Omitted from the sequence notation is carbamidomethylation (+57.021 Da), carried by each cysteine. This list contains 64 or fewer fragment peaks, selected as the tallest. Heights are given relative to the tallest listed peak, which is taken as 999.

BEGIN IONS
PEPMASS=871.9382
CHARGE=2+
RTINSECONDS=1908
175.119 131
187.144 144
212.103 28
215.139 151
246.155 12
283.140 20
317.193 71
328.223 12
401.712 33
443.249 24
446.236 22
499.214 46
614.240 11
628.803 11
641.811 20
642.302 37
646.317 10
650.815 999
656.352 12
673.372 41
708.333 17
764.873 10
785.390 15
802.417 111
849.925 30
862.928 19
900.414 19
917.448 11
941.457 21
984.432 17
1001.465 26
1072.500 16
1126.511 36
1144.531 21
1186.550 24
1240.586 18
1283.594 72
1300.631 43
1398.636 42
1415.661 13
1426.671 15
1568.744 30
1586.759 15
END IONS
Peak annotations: 650.815 [y12++] | 215.139 [b2] | 187.144 [a2] | 175.119 [y1] | 802.417 [y7] | 1283.594 [y12-NH3] | 317.193 [y3] | 499.214 [internal PNATD] | 1300.631 [y12] | 1398.636 [y13-NH3] | 673.372 [y6] | 642.302 [y12-NH3++] | 1568.744 [b15] | 212.103 [internal PN] | 1001.465 [y9-NH3] | 443.249 [b4] | 1186.550 [y11-NH3] | 446.236 [y4] | 941.457 [b9] | 283.140 [internal PNA] | 641.811 [y12-H2O++] | 862.928 [precursor-H2O++] | 900.414 [y8-NH3] | 708.333 [y13++] | 1072.500 [y10-NH3] | 1426.671 [b13] | 785.390 [y7-NH3] | 1415.661 [y13] | 656.352 [y6-NH3] | 246.155 [y2] | 328.223 [b3] | 917.448 [y8] | 764.873 [y14++]
Putative IDs:
* TLIDPNATDEAREAAR | 99%
Mods: none
Chemical formula: C71H119N23O28
Theoretical neutral mass: 1741.8595 Da
Precursor error: +1.4 ppm
Explained intensity: 92%
Cleavages seen: 10 of 15
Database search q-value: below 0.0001

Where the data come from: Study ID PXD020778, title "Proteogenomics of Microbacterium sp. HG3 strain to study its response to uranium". The origin of the sample is Microbacterium sp. Conditions of this sample: strain: HG3. The digest was prepared with trypsin. Data were collected on Q Exactive HF.